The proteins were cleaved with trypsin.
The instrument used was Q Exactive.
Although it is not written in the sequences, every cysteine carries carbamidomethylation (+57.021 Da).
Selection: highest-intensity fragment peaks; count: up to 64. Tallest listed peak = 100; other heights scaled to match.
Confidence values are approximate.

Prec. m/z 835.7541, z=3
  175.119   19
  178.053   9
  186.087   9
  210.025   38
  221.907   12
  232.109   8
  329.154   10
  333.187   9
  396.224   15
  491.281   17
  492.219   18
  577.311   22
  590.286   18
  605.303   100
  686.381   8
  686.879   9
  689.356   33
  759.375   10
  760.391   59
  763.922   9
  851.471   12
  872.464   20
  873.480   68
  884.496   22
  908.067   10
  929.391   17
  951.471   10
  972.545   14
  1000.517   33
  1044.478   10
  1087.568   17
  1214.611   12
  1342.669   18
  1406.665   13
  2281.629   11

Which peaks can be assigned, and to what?
m/z 175.119: y(1)
m/z 333.187: y(3)
m/z 590.286: y(5)
m/z 689.356: y(6)
m/z 760.391: y(7)
m/z 873.480: y(8)
m/z 972.545: y(9)
m/z 1087.568: y(10)
m/z 1406.665: y(13)
m/z 329.154: b(3)
m/z 492.219: b(4)
m/z 605.303: b(5)
m/z 759.375: b(7)
m/z 872.464: b(8)
m/z 1000.517: b(9)
m/z 1214.611: b(11)
m/z 577.311: a(5)
m/z 396.224: internal PGLQ

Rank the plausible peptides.
RGDYIPGLQVDGM(+15.99)DVLAVQEGTR 0.99

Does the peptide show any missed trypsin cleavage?
Missed cleavage count: 1; located after R1.

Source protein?
Pyruvate dehydrogenase E1 component subunit alpha (C3747_2g671, O96865, Trypanosoma cruzi), residues 236 to 258; number of other genes with the same peptide: 4.

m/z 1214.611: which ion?
m/z: 1214.611 | Ion: b(11) | Description: the first 11 residues (RGDYIPGLQVD), charge 1+